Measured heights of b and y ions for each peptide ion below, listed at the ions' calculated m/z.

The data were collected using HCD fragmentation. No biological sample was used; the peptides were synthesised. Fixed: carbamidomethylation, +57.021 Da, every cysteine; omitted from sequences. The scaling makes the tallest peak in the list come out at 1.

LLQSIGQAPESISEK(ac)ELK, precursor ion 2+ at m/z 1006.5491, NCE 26
227.175: 0.06 b2
260.197: 0.02 y2
355.234: 0.11 b3
389.239: 0.02 y3
442.266: 0.14 b4
555.350: 0.06 b5
559.345: 0.05 y4
601.319: 0.01 y10++
612.372: 0.04 b6
688.388: 0.04 y5
740.430: 0.04 b7
775.420: 0.16 y6
785.920: 0.03 y14++
811.467: 0.18 b8
888.504: 0.04 y7
893.465: 0.09 y16++
975.536: 0.08 y8
1201.631: 1.00 y10
1272.668: 0.42 y11
1400.727: 0.09 y12
1457.748: 0.70 y13
1570.832: 0.08 y14
1657.864: 0.10 y15

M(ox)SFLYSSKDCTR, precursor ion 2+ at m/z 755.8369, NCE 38
175.119: 0.19 y1
235.075: 0.85 b2
276.167: 0.07 y2
382.143: 0.78 b3
383.679: 0.03 y6++
427.195: 0.08 y7++
436.197: 0.52 y3
495.227: 0.04 b4
508.727: 0.12 y8++
551.224: 0.22 y4
565.269: 0.03 y9++
638.803: 0.05 y10++
679.319: 0.15 y5
682.319: 0.04 y11++
766.351: 0.35 y6
853.383: 0.98 y7
1016.447: 1.00 y8
1129.531: 0.44 y9
1276.599: 0.17 y10
1363.631: 0.06 y11

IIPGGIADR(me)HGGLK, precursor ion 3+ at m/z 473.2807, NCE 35
147.113: 0.26 y1
227.175: 0.22 b2
260.197: 0.08 y2
317.218: 0.08 y3
341.211: 0.07 y6++
374.240: 0.13 y4
434.243: 0.10 y8++
490.785: 0.03 y9++
511.299: 0.11 y5
519.296: 0.29 y10++
547.807: 0.96 y11++
596.333: 1.00 y12++
681.415: 0.19 y6
796.442: 0.14 y7
867.480: 0.35 y8
980.564: 0.02 y9
1037.585: 0.08 y10
1094.607: 0.26 y11

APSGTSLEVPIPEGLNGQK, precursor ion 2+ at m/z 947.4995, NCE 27
169.097: 0.02 b2
313.151: 0.02 b4
332.193: 0.03 y3
414.198: 0.05 b5
446.236: 0.04 y4
501.230: 0.03 b6
559.320: 0.02 y5
614.314: 0.08 b7
616.341: 0.07 y6
743.357: 0.20 b8
842.437: 0.83 y8
911.981: 0.06 y18++
939.478: 0.04 b10
1052.562: 1.00 b11
1151.642: 0.16 y11
1280.684: 0.14 y12
1393.769: 0.04 y13
1448.763: 0.02 b15
1480.801: 0.07 y14

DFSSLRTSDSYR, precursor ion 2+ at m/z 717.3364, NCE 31
175.119: 0.17 y1
263.103: 0.10 b2
338.182: 0.02 y2
350.135: 0.03 b3
425.214: 0.61 y3
499.257: 0.02 y8++
540.241: 0.02 y4
542.773: 0.02 y9++
586.289: 0.03 y10++
627.273: 0.04 y5
659.823: 1.00 y11++
706.352: 0.04 b6
728.321: 0.14 y6
807.400: 0.01 b7
894.432: 0.07 b8
1009.458: 0.43 b9
1096.491: 0.06 b10
1259.554: 0.06 b11

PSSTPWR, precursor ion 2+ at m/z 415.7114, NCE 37
175.119: 0.38 y1
185.092: 0.13 b2
361.198: 0.05 y2
373.172: 0.01 b4
458.251: 0.30 y3
559.299: 0.09 y4
646.331: 0.37 y5
733.363: 1.00 y6

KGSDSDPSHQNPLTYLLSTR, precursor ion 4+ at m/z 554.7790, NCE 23
137.081: 0.03 b3++
175.119: 0.02 y1
238.645: 0.08 y4++
276.167: 0.05 y2
295.187: 0.06 y5++
363.199: 0.49 y3
376.719: 0.07 y6++
385.167: 0.02 b11+++
417.518: 0.04 b12+++
427.243: 0.04 y7++
455.213: 0.02 b13+++
476.283: 0.92 y4
488.895: 0.19 b14+++
520.226: 0.02 b10++
577.247: 1.00 b11++
580.944: 0.02 b16+++
589.367: 0.34 y5
590.242: 0.08 b6
625.773: 0.12 b12++
682.315: 0.26 b13++
732.839: 0.35 b14++
752.430: 0.24 y6
814.371: 0.42 b15++
853.478: 0.38 y7
870.913: 0.22 b16++

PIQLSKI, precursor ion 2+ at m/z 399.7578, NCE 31
132.102: 0.28 y1
211.144: 0.58 b2
260.197: 0.52 y2
339.203: 1.00 b3
347.229: 0.63 y3
452.287: 0.20 b4
460.313: 0.32 y4
539.319: 0.10 b5
588.372: 0.39 y5
701.456: 0.28 y6

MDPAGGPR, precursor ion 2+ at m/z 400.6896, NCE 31
175.119: 0.04 y1
247.075: 0.14 b2
272.172: 0.02 y2
277.656: 0.75 y6++
329.193: 0.07 y3
386.215: 0.59 y4
457.252: 0.80 y5
554.305: 1.00 y6
669.331: 0.09 y7

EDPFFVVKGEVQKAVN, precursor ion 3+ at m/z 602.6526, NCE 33
133.061: 0.44 y1
232.129: 0.16 y2
245.077: 0.26 b2
303.166: 0.04 y3
329.698: 0.03 y6++
342.130: 0.03 b3
394.219: 0.17 y7++
431.261: 0.20 y4
486.777: 0.56 y9++
489.198: 0.02 b4
536.311: 0.41 y10++
559.320: 0.18 y5
585.846: 0.47 y11++
658.388: 0.15 y6
659.380: 1.00 y12++
732.914: 0.53 y13++
735.335: 0.02 b6
781.440: 0.31 y14++
787.431: 0.05 y7
844.452: 0.40 y8
962.498: 0.02 b8
972.547: 0.21 y9
1071.616: 0.10 y10
1170.684: 0.04 y11
1317.753: 0.01 y12

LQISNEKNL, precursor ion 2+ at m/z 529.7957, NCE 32
132.102: 0.04 y1
242.150: 1.00 b2
246.145: 0.06 y2
355.234: 0.05 b3
374.240: 0.18 y3
464.248: 0.10 b8++
503.282: 0.06 y4
617.325: 0.06 y5
685.352: 0.02 b6
704.357: 0.26 y6
817.441: 0.32 y7
927.489: 0.02 b8
945.500: 0.03 y8